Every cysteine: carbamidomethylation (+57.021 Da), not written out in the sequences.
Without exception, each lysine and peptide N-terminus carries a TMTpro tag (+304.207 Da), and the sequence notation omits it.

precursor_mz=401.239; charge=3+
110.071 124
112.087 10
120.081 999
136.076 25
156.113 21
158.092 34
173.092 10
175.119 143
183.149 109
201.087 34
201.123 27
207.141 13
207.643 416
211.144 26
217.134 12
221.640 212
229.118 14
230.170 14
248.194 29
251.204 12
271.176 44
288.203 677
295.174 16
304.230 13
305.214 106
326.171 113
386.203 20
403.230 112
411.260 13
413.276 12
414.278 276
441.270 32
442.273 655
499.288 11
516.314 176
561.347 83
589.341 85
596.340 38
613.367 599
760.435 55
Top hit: HFPLDLR
Confidence: 0.99
Close rivals: nothing close
Elemental formula: C50[13C]7H89N13[15N]2O13; Cleavages seen: 6 of 6; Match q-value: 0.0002; Precursor neutral mass: 1200.695 Da; Order taken from the database: none
Peak labels:
ion	m/z
F immonium	120.081
y2	288.203
b1	442.273
y5	613.367
a1	414.278
b1(2+)	221.640
y4	516.314
y1	175.119
H immonium	110.071
int(PLD)	326.171
y3	403.230
int(PL-28)	183.149
whole tag	305.214
b2	589.341
a2	561.347
y6	760.435
y2-17	271.176
y5-17	596.340
y1-17	158.092
int(LD-28)	201.123
int(PL)	211.144
y3-17	386.203
b2(2+)	295.174
int(LD)	229.118
y4-17	499.288
R-17 immonium	112.087

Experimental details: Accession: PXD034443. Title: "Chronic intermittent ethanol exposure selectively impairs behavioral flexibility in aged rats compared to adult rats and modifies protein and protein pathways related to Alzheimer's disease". Organism: Rattus norvegicus. Conditions of this sample: material: hippocampus; time: young adult (8 weeks old at start); tmt mix: ethanol gavage and water gavage rats; fraction: 9. Digested with trypsin. Instrument: Q Exactive HF.